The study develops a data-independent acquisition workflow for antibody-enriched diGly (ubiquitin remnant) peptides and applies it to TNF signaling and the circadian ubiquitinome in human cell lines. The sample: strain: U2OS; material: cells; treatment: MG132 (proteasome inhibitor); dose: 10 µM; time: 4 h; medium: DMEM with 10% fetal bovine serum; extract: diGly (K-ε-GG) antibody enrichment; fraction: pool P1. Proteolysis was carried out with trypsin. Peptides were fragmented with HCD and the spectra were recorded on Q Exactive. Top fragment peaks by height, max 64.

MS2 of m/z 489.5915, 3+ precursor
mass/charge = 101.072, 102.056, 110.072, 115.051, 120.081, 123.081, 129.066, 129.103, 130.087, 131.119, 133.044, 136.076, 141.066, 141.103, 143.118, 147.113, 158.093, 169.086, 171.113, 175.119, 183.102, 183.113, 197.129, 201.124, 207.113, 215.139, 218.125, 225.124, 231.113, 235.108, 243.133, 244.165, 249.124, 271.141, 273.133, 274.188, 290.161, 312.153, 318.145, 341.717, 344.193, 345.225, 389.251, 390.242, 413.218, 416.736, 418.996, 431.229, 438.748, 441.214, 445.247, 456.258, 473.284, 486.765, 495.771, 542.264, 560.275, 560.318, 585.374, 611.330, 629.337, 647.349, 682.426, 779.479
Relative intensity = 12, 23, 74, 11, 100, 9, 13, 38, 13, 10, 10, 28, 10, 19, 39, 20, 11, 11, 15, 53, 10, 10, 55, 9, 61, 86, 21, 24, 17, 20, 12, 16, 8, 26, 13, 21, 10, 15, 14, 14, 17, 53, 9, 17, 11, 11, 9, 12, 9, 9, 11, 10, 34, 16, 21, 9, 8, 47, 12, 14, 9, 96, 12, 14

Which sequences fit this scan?
ELSFTK[GG]SSQAVR
Reliability: 99%
Lower-ranked matches: none close

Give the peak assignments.
175.119 y1; 274.188 y2; 345.225 y3; 473.284 y4; 560.318 y5; 647.349 y6; 445.247 y7++; 495.771 y8++; 243.133 b2; 158.093 y1-NH3; 456.258 y4-NH3; 629.337 y6-H2O; 486.765 y8-H2O++; 225.124 b2-H2O; 312.153 b3-H2O; 560.275 b5-H2O; 102.056 a1; 215.139 a2; 143.118 internal-AV-CO; 171.113 internal-AV; 183.113 internal-LS-H2O; 201.124 internal-LS; 207.113 internal-SF-CO; 231.113 internal-FT-H2O; 235.108 internal-SF; 249.124 internal-FT; 344.193 internal-TK[GG]; 413.218 internal-TK[GG]S-H2O; 431.229 internal-TK[GG]S; 101.072 immonium Q; 120.081 immonium F

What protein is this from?
E3 ubiquitin-protein ligase TRIM47 (TRIM47, Q96LD4), residues 356 to 367.

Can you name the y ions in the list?
y1, y2, y3, y4, y5, y6, y7 and y8.

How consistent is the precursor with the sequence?
The theoretical m/z is 489.5914, which gives an error of +0.1 ppm.

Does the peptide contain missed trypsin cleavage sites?
None.